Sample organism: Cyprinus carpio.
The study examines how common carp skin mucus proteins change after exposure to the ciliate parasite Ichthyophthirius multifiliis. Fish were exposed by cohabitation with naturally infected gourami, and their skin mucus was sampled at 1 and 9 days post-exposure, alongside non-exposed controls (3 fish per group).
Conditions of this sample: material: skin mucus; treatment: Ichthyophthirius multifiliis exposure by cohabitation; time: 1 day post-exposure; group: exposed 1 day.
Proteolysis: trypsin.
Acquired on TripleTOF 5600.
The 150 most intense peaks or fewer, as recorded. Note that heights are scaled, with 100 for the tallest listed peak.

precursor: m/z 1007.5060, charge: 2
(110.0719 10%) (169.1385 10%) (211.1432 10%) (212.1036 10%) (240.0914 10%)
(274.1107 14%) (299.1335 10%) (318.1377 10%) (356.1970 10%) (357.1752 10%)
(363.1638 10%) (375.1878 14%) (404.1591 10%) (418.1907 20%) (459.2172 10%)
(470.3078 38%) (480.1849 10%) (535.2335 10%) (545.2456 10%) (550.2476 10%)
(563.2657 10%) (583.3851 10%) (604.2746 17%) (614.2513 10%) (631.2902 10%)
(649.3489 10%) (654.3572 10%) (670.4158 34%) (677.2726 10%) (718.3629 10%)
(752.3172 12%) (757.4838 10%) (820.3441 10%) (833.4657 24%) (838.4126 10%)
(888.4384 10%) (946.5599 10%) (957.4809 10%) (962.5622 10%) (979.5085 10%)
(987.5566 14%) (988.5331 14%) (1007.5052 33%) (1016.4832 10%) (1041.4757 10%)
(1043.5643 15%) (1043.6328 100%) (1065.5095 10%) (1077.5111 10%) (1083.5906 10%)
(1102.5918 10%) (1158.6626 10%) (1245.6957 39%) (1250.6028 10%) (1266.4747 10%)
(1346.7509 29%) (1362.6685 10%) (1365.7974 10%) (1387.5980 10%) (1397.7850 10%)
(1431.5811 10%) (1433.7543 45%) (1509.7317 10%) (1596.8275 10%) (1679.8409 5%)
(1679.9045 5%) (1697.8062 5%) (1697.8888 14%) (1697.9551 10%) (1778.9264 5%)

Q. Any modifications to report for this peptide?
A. No modifications to list.

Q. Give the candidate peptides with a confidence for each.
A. STQTYSTSDPLYSIPVVR
Conf.: 99%
Also possible: n/a

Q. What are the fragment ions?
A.
211.14 → PL internal
299.13 → b3-H2O
418.19 → b4
470.31 → y4
583.39 → y5
670.42 → y6
752.32 → b7-NH3
946.56 → y8
1007.51 → p++
1043.63 → y9
1158.66 → y10
1245.70 → y11
1346.75 → y12
1433.75 → y13
1596.83 → y14
1679.84 → y15-H2O
1697.89 → y15

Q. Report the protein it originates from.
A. Integrin beta (A0A8C1K860), residues 1174 to 1191 (other genes whose proteins hold it: 6).

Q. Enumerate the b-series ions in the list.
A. b4.

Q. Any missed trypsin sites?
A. Missed sites: 0.

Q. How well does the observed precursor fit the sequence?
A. By calculation the m/z is 1007.5100, which means an error of -4.0 ppm.